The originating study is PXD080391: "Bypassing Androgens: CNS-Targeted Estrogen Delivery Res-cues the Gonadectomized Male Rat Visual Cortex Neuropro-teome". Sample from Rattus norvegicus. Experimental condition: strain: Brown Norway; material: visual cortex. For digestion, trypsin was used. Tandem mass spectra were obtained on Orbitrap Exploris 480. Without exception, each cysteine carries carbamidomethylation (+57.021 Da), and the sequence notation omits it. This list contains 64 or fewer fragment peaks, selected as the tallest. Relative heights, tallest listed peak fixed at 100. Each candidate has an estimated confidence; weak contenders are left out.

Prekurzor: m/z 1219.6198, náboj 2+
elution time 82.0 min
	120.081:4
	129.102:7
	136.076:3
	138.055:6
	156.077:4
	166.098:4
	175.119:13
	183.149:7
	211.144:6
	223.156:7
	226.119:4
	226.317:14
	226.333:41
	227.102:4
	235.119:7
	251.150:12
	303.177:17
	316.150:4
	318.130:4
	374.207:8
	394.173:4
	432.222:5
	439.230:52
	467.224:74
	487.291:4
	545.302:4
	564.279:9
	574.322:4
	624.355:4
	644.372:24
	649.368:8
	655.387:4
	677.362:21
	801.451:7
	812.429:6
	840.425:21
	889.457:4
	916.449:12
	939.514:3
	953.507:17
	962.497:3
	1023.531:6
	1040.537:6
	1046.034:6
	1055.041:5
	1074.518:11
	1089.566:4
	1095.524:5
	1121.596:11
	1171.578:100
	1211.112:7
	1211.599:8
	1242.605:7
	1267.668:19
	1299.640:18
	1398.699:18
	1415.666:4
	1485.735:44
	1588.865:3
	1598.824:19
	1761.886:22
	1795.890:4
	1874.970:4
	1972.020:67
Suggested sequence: TDLHPIYISVQPPSMDVLEQR [high, 99%]
PTMs: none; Calculated monoisotopic mass: 2437.2311 Da; Precursor error: -2.5 ppm; Share of listed intensity explained: 80%; Cleavages seen: 15 of 20; From protein: Guanylate kinase (Guk1, A6HEY0); Position in protein: 134-154; Taxon: Rattus norvegicus; Precursor neutral mass: 2437.225 Da
Labelled peaks:
y10: 1171.58
b4: 467.22
y17: 1972.02
a4: 439.23
y13: 1485.74
y5: 644.37
y15: 1761.89
b7: 840.43
b6: 677.36
b11: 1267.67
y14: 1598.82
y11: 1299.64
y12: 1398.70
b8: 953.51
y2: 303.18
y1: 175.12
internal LH: 251.15
b10-H2O: 1121.60
y9: 1074.52
b5: 564.28
internal PIY: 374.21
a6: 649.37
internal LH-CO: 223.16
internal PI-CO: 183.15
internal HP: 235.12
p-NH3(2+): 1211.11
y18-H2O(2+): 1046.03
a7: 812.43
b9: 1040.54
internal PI: 211.14
y3: 432.22
y18(2+): 1055.04
y16: 1874.97
internal QP: 226.12
internal PIYI: 487.29
internal PIYIS: 574.32
y4: 545.30
immonium Y: 136.08